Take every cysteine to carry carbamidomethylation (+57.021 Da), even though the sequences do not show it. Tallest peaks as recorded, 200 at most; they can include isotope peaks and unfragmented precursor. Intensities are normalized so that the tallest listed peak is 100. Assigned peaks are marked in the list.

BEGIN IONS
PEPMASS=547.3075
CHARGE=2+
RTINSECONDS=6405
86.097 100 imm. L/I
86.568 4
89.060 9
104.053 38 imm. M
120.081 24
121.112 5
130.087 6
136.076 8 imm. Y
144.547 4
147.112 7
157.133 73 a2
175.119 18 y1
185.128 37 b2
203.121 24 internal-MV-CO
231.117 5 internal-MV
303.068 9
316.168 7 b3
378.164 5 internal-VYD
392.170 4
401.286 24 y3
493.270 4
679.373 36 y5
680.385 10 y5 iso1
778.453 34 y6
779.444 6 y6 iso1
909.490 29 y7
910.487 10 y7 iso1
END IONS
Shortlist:
  ALMVYDLLR - high

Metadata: Experimental condition: organism: human gut metagenome; material: feces. The digesting enzyme was trypsin. MS instrument: Q Exactive HF.